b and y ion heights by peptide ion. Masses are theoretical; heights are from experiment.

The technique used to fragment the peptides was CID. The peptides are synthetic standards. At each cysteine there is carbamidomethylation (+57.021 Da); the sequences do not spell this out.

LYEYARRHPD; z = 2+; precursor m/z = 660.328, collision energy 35
[231.098, 18] "y2"
[277.155, 7] "b2"
[340.683, 1] "y5++"
[368.156, 13] "y3"
[398.703, 5] "b6++"
[457.733, 73] "y7++"
[476.754, 17] "b7++"
[524.258, 23] "y4"
[545.283, 79] "b8++"
[593.809, 26] "b9++"
[603.786, 100] "y9++"
[640.298, 5] "b5"
[796.399, 15] "b6"
[914.459, 4] "y7"
[952.500, 36] "b7"
[1206.565, 1] "y9"

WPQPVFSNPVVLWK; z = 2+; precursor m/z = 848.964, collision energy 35
[284.139, 3] "b2"
[333.192, 12] "y2"
[412.198, 4] "b3"
[446.276, 15] "y3"
[545.345, 11] "y4"
[608.319, 2] "b5"
[643.369, 24] "y11++"
[644.413, 3] "y5"
[707.398, 12] "y12++"
[741.466, 30] "y6"
[755.388, 6] "b6"
[855.509, 10] "y7"
[942.541, 23] "y8"
[956.462, 2] "b8"
[1089.609, 21] "y9"
[1152.584, 2] "b10"
[1188.678, 6] "y10"
[1251.652, 5] "b11"
[1285.730, 100] "y11"
[1364.736, 5] "b12"
[1413.789, 4] "y12"
[1550.815, 2] "b13"

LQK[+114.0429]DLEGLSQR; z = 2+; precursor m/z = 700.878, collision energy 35
[242.150, 11] "b2"
[303.178, 8] "y2"
[390.210, 69] "y3"
[484.288, 39] "b3"
[503.294, 12] "y4"
[560.315, 95] "y5"
[580.307, 100] "y9++"
[599.315, 15] "b4"
[644.336, 40] "y10++"
[689.358, 39] "y6"
[712.399, 8] "b5"
[802.442, 37] "y7"
[841.441, 34] "b6"
[898.463, 5] "b7"
[917.469, 76] "y8"
[1011.547, 41] "b8"
[1098.579, 7] "b9"
[1159.607, 61] "y9"
[1226.638, 7] "b10"

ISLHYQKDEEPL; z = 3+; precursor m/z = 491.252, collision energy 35
[201.123, 4] "b2"
[229.155, 18] "y2"
[307.668, 1] "b5++"
[358.197, 1] "y3"
[371.698, 2] "b6++"
[429.714, 2] "y7++"
[435.745, 3] "b7++"
[451.266, 4] "b4"
[511.245, 3] "y8++"
[557.780, 2] "b9++"
[579.775, 5] "y9++"
[602.267, 1] "y5"
[614.330, 14] "b5"
[622.301, 39] "b10++"
[636.317, 27] "y10++"
[670.828, 26] "b11++"
[679.833, 100] "y11++"
[730.362, 1] "y6"
[742.388, 3] "b6"